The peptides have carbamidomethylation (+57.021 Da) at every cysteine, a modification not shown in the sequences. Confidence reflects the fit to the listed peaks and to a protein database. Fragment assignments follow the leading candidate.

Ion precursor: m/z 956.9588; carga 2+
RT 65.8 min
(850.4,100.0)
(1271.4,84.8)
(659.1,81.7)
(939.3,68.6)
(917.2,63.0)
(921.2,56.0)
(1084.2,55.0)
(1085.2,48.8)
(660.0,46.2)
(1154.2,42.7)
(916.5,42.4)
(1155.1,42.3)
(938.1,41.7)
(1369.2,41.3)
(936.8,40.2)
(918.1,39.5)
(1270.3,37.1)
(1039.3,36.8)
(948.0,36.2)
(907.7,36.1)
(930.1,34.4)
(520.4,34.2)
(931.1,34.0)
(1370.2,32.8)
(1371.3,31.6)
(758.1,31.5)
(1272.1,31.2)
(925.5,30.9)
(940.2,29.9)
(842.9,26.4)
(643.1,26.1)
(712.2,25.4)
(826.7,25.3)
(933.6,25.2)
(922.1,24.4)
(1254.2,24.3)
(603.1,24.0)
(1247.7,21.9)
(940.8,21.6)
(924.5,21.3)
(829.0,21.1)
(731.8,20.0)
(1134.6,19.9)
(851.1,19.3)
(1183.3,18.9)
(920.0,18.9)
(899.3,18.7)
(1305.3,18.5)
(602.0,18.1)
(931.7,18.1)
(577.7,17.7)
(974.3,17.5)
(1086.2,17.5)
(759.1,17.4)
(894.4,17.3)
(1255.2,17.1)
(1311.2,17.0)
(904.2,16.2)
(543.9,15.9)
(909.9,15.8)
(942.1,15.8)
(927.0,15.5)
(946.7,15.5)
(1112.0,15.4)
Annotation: y5 = 602.0 | y6 = 659.1 | y7 = 758.1 | y8 = 921.2 | y9 = 1084.2 | y10 = 1183.3 | y11 = 1270.3 | y12 = 1369.2 | y18^2+ = 899.3 | b7 = 543.9 | b8 = 643.1 | b10 = 829.0 | b13 = 1254.2 | b14 = 1311.2 | y8-NH3 = 904.2 | b9-H2O = 712.2 | b11-H2O = 974.3 | prec-H2O^2+ = 948.0 | y6 isotope = 660.0 | y7 isotope = 759.1 | y8 isotope = 922.1 | b13 isotope = 1255.2 | y12 isotope = 1370.2
Ranking: {"DGASGGVVSVYYVGPDGWK": 0.99}
Chemical formula: C87H125N21O28
Precursor error: +1.4 ppm
Intensity explained: 34%
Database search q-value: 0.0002

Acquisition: The proteins were cleaved with trypsin. Ions fragmented via CID. Expect fragment mass errors of up to 0.5 m/z.